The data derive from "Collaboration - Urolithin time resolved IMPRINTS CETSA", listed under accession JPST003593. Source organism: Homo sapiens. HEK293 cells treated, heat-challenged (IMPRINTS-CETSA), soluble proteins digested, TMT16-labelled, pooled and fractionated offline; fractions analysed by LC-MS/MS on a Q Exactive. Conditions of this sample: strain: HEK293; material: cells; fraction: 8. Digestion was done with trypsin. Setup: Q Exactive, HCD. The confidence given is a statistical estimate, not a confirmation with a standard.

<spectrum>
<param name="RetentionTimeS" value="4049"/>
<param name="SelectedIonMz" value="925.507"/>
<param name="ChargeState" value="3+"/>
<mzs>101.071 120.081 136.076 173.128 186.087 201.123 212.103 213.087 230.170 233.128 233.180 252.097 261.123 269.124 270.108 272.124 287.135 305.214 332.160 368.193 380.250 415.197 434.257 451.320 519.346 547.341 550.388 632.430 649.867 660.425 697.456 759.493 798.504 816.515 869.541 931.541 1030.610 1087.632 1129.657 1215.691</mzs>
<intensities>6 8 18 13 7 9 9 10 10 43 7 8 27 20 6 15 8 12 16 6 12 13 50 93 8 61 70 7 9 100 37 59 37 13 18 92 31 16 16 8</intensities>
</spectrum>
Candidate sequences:
  (tmtpro)-EILVGDVGQTVDDPYATFVK(tmtpro), probability 99%
Formula: C114[13C]14H202N24[15N]4O39 | Matched intensity: 92% | Bond coverage: 15 of 19 | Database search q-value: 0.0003 | Measured neutral mass: 2773.499 Da | Stretches of unproven order: T10-D13, P14-Y15
Annotated peaks: immonium Q (101.071), immonium F (120.081), immonium Y (136.076), int. TV-CO (173.128), int. GQ (186.087), int. TV (201.123), int. DP (213.087), int. PY-CO (233.128), int. PY (261.123), int. GQT-H2O (269.124), int. VGD (272.124), int. GQT (287.135), whole tag (305.214), int. PYA (332.160), b1 (434.257), y1 (451.320), a2 (519.346), b2 (547.341), y2 (550.388), a3 (632.430), b3 (660.425), y3 (697.456), b4 (759.493), y4 (798.504), b5 (816.515), y5 (869.541), b6 (931.541), b7 (1030.610), b8 (1087.632), y7 (1129.657), b9 (1215.691)